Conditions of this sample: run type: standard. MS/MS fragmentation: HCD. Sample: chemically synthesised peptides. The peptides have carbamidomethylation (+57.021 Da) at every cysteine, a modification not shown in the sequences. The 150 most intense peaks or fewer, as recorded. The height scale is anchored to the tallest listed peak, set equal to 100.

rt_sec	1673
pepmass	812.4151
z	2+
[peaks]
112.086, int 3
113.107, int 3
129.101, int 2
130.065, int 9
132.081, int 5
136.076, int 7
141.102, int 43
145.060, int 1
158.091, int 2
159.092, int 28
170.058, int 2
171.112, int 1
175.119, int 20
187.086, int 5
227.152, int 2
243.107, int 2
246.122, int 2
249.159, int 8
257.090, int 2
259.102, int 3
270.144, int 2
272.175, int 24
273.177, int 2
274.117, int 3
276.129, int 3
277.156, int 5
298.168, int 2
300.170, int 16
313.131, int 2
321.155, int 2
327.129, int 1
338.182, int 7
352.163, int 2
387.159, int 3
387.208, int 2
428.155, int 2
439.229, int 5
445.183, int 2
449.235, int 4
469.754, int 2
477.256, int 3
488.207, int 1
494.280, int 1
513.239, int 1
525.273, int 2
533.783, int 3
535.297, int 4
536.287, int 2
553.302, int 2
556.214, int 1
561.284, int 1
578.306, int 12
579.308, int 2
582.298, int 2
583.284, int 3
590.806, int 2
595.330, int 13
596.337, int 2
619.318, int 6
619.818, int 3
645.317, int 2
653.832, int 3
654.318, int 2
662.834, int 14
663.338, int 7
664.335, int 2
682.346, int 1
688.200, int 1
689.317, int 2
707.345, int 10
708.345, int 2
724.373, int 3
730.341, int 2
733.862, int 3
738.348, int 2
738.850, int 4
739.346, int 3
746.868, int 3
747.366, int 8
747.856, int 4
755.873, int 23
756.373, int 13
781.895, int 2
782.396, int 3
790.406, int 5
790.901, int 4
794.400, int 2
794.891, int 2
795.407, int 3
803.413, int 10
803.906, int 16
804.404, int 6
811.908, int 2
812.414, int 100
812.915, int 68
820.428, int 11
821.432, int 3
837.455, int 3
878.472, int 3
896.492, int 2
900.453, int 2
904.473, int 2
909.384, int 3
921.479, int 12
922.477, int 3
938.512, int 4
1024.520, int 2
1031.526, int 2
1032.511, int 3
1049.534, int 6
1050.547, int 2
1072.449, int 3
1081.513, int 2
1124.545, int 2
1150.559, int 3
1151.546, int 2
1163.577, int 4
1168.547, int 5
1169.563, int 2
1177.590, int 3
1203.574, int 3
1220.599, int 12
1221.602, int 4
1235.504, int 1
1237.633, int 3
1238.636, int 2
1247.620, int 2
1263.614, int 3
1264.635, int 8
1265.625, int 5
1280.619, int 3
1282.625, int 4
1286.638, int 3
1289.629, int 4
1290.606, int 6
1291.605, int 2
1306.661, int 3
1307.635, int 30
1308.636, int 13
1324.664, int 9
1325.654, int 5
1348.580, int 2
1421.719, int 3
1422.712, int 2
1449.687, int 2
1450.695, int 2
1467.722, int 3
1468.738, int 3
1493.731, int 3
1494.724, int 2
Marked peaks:
mz,ion
175.119,y1
338.182,y2
494.280,y3
595.330,y4
724.373,y5
837.455,y6
938.512,y7
469.754,y7(2+)
533.783,y8(2+)
590.806,y9(2+)
1237.633,y10
619.318,y10(2+)
1324.664,y11
662.834,y11(2+)
755.873,y12(2+)
300.170,b2
387.208,b3
900.453,b8
1286.638,b11
1449.687,b12
158.091,y1-NH3
321.155,y2-NH3
477.256,y3-NH3
578.306,y4-NH3
707.345,y5-NH3
820.428,y6-NH3
921.479,y7-NH3
1049.534,y8-NH3
525.273,y8-NH3(2+)
1163.577,y9-NH3
582.298,y9-NH3(2+)
1220.599,y10-NH3
1306.661,y11-H2O
1307.635,y11-NH3
653.832,y11-H2O(2+)
654.318,y11-NH3(2+)
1493.731,y12-NH3
746.868,y12-H2O(2+)
747.366,y12-NH3(2+)
272.175,a2
1421.719,a12
803.413,precursor-H2O(2+)
803.906,precursor-NH3(2+)
812.414,precursor(2+)
145.060,int. SG
243.107,int. NQ
246.122,int. WS-CO
259.102,int. SGN
274.117,int. WS
387.159,int. SGNQ
445.183,int. WSGN
112.086,imm. R-NH3
136.076,imm. Y
159.092,imm. W
273.177,a2 M+1
579.308,y4-NH3 M+1
596.337,y4 M+1
619.818,y10(2+) M+1
663.338,y11(2+) M+1
708.345,y5-NH3 M+1
756.373,y12(2+) M+1
804.404,precursor-NH3(2+) M+1
812.915,precursor(2+) M+1
821.432,y6-NH3 M+1
922.477,y7-NH3 M+1
1221.602,y10-NH3 M+1
1238.636,y10 M+1
1308.636,y11-NH3 M+1
1422.712,a12 M+1
1450.695,b12 M+1
1494.724,y12-NH3 M+1
Proposed peptides: {"IWSGNQTLETRYR": "confident"}
Chemical formula: C71H110N22O22; Monoisotopic mass: 1622.8165 Da; Precursor error: -0.5 ppm; Matched intensity: 70%; Cleavages seen: 12 of 12